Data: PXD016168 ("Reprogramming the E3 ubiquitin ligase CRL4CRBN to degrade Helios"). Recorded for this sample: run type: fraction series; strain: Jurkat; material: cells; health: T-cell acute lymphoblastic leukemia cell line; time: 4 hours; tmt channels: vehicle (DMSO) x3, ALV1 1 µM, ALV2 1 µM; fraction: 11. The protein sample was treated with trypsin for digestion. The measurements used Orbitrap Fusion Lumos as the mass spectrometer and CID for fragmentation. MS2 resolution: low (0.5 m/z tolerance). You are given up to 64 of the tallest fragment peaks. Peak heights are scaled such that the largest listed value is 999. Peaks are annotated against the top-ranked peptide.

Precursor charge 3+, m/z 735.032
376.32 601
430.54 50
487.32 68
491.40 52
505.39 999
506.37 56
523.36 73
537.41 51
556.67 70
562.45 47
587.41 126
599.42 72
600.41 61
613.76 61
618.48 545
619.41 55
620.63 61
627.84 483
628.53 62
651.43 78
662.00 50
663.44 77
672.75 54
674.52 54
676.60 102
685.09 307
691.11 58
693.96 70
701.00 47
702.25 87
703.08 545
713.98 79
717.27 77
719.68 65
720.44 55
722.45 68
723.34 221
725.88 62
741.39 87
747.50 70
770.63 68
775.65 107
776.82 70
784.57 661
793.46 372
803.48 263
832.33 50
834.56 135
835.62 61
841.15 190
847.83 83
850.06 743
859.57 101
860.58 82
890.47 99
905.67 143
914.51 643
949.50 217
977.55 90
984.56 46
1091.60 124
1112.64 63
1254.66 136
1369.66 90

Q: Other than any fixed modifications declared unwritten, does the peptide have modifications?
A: Yes, modified as follows: a TMT 6/10/11-plex tag on the N-terminus and a TMT 6/10/11-plex tag on K15.

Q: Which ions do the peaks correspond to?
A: {"376.32": "y1", "487.32": "y2-H2O", "505.39": "y2", "506.37": "y2 M+1", "537.41": "b8-H2O²⁺", "587.41": "b3", "618.48": "y3", "619.41": "y3 M+1", "627.84": "b9²⁺", "674.52": "b4", "676.60": "b10-H2O²⁺", "685.09": "b10²⁺", "701.00": "y10²⁺", "747.50": "y4", "784.57": "b12-H2O²⁺", "793.46": "b12²⁺", "803.48": "b5", "834.56": "y5", "835.62": "y5 M+1", "841.15": "b13-H2O²⁺", "850.06": "b13²⁺", "890.47": "b6", "905.67": "b14-H2O²⁺", "914.51": "b14²⁺", "949.50": "y6", "977.55": "b7", "1091.60": "b8", "1112.64": "y7", "1254.66": "b9", "1369.66": "b10"}

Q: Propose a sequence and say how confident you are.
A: [TMT6plex]-QTQSESSNYDSELEK[TMT6plex]
Confidence: almost certain

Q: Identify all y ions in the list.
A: y1, y2, y3, y4, y5, y6, y7 and y10.